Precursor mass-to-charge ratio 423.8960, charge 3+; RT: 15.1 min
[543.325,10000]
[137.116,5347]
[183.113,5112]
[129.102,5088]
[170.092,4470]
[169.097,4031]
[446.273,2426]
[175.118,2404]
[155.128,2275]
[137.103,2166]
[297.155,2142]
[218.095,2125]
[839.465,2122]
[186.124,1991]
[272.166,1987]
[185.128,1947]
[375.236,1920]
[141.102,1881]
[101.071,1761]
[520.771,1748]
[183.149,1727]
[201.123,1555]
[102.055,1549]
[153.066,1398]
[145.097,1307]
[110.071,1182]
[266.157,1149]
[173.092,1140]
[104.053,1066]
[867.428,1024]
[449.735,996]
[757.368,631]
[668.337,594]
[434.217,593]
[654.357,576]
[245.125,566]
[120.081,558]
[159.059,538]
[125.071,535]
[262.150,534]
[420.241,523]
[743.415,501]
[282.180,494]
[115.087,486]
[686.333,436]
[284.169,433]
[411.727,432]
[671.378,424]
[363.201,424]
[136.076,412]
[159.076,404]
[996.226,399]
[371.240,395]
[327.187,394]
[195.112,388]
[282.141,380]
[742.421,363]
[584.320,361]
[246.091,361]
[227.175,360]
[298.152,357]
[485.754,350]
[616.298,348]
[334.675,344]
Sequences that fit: {"NMGKPAQPALSR": "99%"}
Chemical formula: C53H92N18O16S; Theoretical neutral mass: 1268.6659 Da; Cleavages seen: 9 of 11; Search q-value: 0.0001; Neutral mass: 1268.666 Da; Order not shown by the fragments: N1-M2, G3-K4
Ion assignments: 175.118 y1, 262.150 y2, 375.236 y3, 446.273 y4, 543.325 y5, 272.166 y5^2, 671.378 y6, 742.421 y7, 839.465 y8, 420.241 y8^2, 246.091 b2, 245.125 y2-NH3, 654.357 y6-NH3, 327.187 y6-H2O^2, 363.201 y7-NH3^2, 411.727 y8-NH3^2, 218.095 a2, 282.180 int(PAL), 297.155 int(PAQ), 101.071 imm(Q), 104.053 imm(M)

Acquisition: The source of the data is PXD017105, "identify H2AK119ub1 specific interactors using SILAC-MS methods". Sample species: Homo sapiens. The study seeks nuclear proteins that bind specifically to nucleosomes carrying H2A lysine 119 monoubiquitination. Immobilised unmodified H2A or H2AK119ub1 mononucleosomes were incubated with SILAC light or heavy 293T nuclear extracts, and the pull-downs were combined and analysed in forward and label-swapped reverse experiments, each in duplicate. The sample: strain: HEK293T; material: nuclear extract pull-down; extract: mononucleosome pull-down, in-gel digest; bait: H2AK119ub1 mononucleosome and unmodified H2A mononucleosome mixed. Proteolysis: trypsin. Tandem mass spectra were obtained on Q Exactive by means of HCD fragmentation.